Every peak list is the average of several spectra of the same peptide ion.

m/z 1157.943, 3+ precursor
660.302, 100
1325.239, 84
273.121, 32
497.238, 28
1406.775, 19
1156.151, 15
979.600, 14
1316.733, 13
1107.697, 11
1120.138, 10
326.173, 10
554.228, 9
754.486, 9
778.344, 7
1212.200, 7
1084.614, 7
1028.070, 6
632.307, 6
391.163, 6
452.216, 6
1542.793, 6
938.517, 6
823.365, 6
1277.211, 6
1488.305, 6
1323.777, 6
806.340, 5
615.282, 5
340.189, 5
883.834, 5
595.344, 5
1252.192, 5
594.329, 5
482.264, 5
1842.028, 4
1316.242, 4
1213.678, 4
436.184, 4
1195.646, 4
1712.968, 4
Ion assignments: 273.12 TGN internal, 326.17 b3, 340.19 PEL internal, 391.16 ENF internal, 436.18 TGNY internal, 482.26 PELAA internal, 497.24 b5, 595.34 PELAAL internal, 632.31 a6, 660.30 b6, 754.49 y7, 806.34 b7-NH3, 823.37 b7, 979.60 y9, 1028.07 y18 2+, 1084.61 y19 2+, 1107.70 y10, 1120.14 y20 2+, 1212.20 y22 2+, 1316.24 y24-H2O 2+, 1316.73 y24-NH3 2+, 1323.78 y12, 1325.24 y24 2+, 1406.78 y25 2+, 1488.31 y26 2+, 1712.97 y15, 1842.03 y16
Rank 1: Q(pyro)ITGNYYPELAALNVENFKTDKPQPVNALLK, high, 90%
Mods: cyclisation to pyroglutamate on Q1; Elemental formula: C159H247N39O48; Theoretical neutral mass: 3470.8086 Da; Matched intensity: 83%; Source protein: Outer membrane protein TolC (tolC, P02930); Protein positions: 206-236; Taxon: Escherichia coli; Residues the ladder does not order: Q1-T3, G4-N5, P8-E9, L10-A11, N14-V15, N17-K19, T20-D21, P23-Q24, P25-K31

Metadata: Taxon: Escherichia coli. Fragment ions were generated by HCD.